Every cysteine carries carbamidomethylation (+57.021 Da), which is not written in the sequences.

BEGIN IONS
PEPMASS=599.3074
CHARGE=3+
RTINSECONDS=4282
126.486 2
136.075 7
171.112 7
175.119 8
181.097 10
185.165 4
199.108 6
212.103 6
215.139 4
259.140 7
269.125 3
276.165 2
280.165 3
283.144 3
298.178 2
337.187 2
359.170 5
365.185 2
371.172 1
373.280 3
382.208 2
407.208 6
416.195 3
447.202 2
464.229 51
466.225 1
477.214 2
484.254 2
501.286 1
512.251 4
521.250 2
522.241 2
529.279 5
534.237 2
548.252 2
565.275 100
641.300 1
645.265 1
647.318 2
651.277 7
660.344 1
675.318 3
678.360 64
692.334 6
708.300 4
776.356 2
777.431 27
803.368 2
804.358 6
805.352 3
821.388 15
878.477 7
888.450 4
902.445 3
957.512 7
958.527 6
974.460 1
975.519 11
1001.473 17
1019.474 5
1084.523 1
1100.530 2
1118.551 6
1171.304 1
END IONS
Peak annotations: 565.275 [y5], 678.360 [y6], 464.229 [y4], 777.431 [y7], 1001.473 [b9-H2O], 821.388 [b7], 975.519 [y9], 181.097 [PT-H2O internal], 175.119 [y1], 878.477 [y8], 259.140 [y2-NH3], 651.277 [PNFYE internal], 136.075 [Imm-Y], 171.112 [b2], 957.512 [y9-H2O], 804.358 [b7-NH3], 692.334 [b6], 199.108 [PT internal], 407.208 [y3], 212.103 [PN internal], 1118.551 [b10], 529.279 [b5], 359.170 [PNF internal], 1019.474 [b9], 512.251 [b5-NH3], 215.139 [IT internal], 675.318 [b6-NH3], 283.144 [y5 2+], 269.125 [GPN internal], 280.165 [PTV-H2O internal], 416.195 [GPNF internal], 1100.530 [b10-H2O], 447.202 [y4-NH3], 803.368 [b7-H2O], 298.178 [PTV internal], 548.252 [y5-NH3], 276.165 [y2], 365.185 [b4-NH3], 382.208 [b4], 660.344 [y6-H2O]
Candidate: LGPNFYEPTVITGMTR
Certainty: confident, 99%
Modified residues: none
Elemental formula: C81H126N20O24S
Share of listed intensity explained: 89%
Backbone bonds with an ion: 13 of 15
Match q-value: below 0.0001
Protein's organism: Sordaria macrospora
Measured neutral mass: 1794.900 Da

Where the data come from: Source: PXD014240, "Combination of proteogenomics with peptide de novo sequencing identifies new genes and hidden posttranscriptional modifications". Sample organism: Sordaria macrospora. Recorded for this sample: strain: R19027 (wild type); genotype: wild type; genome: PRJNA391581; material: mycelium; time: 7 days; medium: BMM liquid medium; method: trypsin digestion, pH 8. The peptides come from proteins digested with trypsin.